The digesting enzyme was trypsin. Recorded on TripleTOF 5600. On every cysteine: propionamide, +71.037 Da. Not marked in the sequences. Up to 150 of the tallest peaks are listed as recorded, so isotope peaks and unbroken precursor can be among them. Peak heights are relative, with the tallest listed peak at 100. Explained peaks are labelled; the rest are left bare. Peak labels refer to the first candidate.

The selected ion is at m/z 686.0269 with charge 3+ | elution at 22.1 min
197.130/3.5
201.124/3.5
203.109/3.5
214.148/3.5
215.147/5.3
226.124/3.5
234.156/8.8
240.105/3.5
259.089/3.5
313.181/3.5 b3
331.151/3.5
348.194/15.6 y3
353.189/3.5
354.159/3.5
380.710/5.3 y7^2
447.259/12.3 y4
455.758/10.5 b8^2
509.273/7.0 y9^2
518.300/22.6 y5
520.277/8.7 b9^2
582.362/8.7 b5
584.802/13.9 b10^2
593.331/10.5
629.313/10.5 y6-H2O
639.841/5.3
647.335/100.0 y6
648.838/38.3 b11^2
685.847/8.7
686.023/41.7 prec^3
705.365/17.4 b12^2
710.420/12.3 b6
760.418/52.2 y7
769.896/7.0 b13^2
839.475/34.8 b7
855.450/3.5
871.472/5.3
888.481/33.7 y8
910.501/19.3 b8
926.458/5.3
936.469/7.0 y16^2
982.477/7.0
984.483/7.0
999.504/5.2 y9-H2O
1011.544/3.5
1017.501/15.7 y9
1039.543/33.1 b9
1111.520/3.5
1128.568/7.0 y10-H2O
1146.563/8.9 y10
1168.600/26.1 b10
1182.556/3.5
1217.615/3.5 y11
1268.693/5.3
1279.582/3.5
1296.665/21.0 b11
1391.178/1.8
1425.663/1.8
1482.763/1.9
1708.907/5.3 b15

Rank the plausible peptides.
* LAQRLQEAEEQIEAVNSK [near certain]

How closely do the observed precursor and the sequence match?
The mass error is -0.4 ppm, as the calculated m/z is 686.0272.

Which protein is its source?
Myosin heavy chain, fast skeletal muscle (LOC127353475, A0A8P4GDD8), residues 1388 to 1405; number of other genes with the same peptide: 13.

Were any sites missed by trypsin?
1 missed: after R4.